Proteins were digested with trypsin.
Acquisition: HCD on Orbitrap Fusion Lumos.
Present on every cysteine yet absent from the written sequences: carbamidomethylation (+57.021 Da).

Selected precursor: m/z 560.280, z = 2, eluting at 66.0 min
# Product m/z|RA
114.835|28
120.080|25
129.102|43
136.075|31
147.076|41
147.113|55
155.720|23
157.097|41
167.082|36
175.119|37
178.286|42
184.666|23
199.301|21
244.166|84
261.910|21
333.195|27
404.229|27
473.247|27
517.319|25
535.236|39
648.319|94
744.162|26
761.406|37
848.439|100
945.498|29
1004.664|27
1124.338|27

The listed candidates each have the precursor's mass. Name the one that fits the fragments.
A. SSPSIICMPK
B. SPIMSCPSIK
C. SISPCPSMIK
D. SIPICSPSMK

Answer: A (SSPSIICMPK).

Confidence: 99%
Ion assignments: y_1-H2O = 129.102 | a_2 = 147.076 | y_1 = 147.113 | y_2 = 244.166 | y_8++ = 473.247 | y_4 = 535.236 | y_5 = 648.319 | y_6 = 761.406 | y_7 = 848.439 | y_8 = 945.498